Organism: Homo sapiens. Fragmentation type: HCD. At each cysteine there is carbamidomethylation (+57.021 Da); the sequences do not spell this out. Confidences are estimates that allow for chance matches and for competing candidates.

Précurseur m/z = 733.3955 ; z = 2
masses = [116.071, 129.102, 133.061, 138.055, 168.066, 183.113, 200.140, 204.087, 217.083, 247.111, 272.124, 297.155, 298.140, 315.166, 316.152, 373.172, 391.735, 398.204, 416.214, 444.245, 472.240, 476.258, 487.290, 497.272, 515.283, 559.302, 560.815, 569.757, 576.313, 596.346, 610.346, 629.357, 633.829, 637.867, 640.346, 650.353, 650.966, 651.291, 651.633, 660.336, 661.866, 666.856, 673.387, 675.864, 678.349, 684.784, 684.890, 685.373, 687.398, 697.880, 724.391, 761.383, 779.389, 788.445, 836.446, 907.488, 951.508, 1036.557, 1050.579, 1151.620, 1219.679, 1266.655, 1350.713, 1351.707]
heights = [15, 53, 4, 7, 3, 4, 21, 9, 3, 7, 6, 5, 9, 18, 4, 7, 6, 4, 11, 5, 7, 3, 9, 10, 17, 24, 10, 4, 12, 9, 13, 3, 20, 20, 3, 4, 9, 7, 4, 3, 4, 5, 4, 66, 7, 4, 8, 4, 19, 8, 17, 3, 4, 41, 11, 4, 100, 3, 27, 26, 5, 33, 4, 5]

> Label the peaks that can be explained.
y_8 (951.508); b_12 2+ (675.864); y_7 (788.445); y_11 (1266.655); y_9 (1050.579); y_10 (1151.620); y_5 (559.302); b_2 (200.140); y_11 2+ (633.829); y_6 (687.398); b_3 (315.166); b_5 (515.283); precursor-H2O 2+ (724.391); y_1 (116.071); b_11 2+ (610.346); y_10 2+ (576.313); b_4 (416.214); b_5-H2O (497.272); b_10 2+ (560.815); a_5 (487.290); b_3-NH3 (298.140); y_12 2+ (697.880); y_2 (247.111); b_6 (678.349); b_11 (1219.679); b_12 M+1 (1351.707); internal-KDTV (444.245); b_12-H2O 2+ (666.856); b_3-H2O (297.155); b_7 (779.389); a_6 (650.353); b_2-NH3 (183.113); b_8 (907.488); b_4-H2O (398.204); b_12 (1350.713); internal-DTV (316.152); y_8 2+ (476.258); b_7-H2O (761.383); internal-DT (217.083); b_6-H2O (660.336)

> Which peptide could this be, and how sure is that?
AKDTVYTKGRVMP
Reliability: 0.99
Alternative assignments: nothing close